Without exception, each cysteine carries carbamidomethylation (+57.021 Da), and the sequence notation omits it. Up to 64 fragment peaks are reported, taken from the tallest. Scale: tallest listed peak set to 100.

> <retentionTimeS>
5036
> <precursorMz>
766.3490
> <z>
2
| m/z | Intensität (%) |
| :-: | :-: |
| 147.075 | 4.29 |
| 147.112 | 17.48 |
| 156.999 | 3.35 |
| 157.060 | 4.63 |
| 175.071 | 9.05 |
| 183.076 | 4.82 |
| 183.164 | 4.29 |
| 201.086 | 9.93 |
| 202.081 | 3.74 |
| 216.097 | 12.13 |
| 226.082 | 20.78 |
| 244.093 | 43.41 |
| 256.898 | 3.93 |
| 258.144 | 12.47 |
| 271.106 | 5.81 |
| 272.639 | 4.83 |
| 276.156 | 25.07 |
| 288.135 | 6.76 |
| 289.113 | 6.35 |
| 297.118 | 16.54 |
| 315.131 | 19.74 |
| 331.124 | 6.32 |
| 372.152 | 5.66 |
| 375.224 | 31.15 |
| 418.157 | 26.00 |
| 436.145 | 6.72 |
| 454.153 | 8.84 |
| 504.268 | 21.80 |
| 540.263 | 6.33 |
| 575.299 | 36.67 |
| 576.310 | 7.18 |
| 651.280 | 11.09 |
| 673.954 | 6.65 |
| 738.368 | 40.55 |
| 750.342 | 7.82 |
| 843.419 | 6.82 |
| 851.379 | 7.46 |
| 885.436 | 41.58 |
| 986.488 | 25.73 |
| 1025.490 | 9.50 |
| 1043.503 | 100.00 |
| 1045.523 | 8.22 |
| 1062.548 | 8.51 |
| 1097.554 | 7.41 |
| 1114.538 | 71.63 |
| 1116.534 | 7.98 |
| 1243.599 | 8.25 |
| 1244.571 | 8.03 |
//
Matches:
  SSNEAGTFYAEVEK (0.99)
Mods: none
Calculated monoisotopic mass: 1530.6838 Da
Precursor mass error: -0.2 ppm
Explained intensity: 83%
Source protein: Tetratricopeptide repeat protein (B9G79_14350, A0A1Z3NB19)
Protein positions: 349-362
Protein's organism: Bdellovibrio bacteriovorus
Neutral mass: 1530.683 Da
Interpreted peaks: 147.075 (a2) | 147.112 (y1) | 157.060 (b2-H2O) | 175.071 (b2) | 183.076 (EA-H2O internal) | 201.086 (EA internal) | 202.081 (SN internal) | 216.097 (NE-CO internal) | 226.082 (NE-H2O internal) | 244.093 (NE internal) | 258.144 (y2-H2O) | 271.106 (b3-H2O) | 276.156 (y2) | 289.113 (b3) | 297.118 (NEA-H2O internal) | 315.131 (NEA internal) | 331.124 (SNE internal) | 372.152 (NEAG internal) | 375.224 (y3) | 418.157 (b4) | 504.268 (y4) | 575.299 (y5) | 738.368 (y6) | 885.436 (y7) | 986.488 (y8) | 1025.490 (y9-H2O) | 1043.503 (y9) | 1114.538 (y10) | 1243.599 (y11)

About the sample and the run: Experimental condition: organism: Bdellovibrio bacteriovorus; material: cells; extract: whole cell extract; method: Q Exactive, HCD, 120 min gradient. Digestion protease: trypsin. Fragmentation type: HCD.